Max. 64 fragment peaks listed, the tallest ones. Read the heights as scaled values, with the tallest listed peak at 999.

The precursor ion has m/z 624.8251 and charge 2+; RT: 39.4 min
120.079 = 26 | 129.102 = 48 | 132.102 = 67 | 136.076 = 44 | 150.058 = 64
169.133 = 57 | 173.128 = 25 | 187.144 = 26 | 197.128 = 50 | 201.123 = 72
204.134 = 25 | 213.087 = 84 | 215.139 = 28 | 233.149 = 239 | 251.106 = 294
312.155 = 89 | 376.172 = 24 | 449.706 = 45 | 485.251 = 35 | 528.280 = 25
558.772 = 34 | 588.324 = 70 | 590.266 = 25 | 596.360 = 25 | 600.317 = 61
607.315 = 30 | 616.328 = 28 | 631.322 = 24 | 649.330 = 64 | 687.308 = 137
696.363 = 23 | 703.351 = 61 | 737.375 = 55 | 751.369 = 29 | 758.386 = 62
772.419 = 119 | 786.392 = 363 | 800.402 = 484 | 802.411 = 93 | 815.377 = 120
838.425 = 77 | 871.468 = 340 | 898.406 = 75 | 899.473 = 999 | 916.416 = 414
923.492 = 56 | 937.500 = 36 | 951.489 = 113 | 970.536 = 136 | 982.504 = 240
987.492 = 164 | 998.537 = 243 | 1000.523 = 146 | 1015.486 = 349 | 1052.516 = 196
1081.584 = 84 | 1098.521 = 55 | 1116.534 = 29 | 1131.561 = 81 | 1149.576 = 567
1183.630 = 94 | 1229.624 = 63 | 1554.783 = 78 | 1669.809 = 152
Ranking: {"VPDVTHHLVTM": "99%"}
Modifications: none
Formula: C55H89N15O16S
Calculated monoisotopic mass: 1247.6332 Da
Error: +1.9 ppm
Share of listed intensity explained: 45%
Precursor neutral mass: 1247.636 Da
Order not shown by the fragments: none
Fragment ions:
y1 +M	150.058
y2 +T	251.106
y5 +HLV	600.317
y6 +H	737.375
y7 +T	838.425
y8 +V	937.500
y9 +D	1052.516
y10 +P	1149.576
b2 +VP	197.128
b3 +D	312.155
b6 +VTH	649.330
b7 +H	786.392
b8 +L	899.473
b9 +V	998.537
y10-H2O	1131.561
b6-H2O	631.322
b10-H2O	1081.584
a2	169.133
internal-VT-CO	173.128
internal-VT	201.123
internal-PD	213.087
internal-THH	376.172

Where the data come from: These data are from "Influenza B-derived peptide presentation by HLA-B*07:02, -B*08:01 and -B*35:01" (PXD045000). Species sampled: Homo sapiens. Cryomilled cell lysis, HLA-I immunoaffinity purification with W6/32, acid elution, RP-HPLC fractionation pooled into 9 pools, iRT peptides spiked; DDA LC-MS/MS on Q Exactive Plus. Sample conditions: strain: C1R.B*07:02; material: B-lymphoblastoid cells; genotype: transfected with HLA-B*07:02; treatment: uninfected; extract: HLA class I peptides immunopurified with W6/32 antibody; fraction: pool 7. The peptides were analyzed without enzymatic digestion.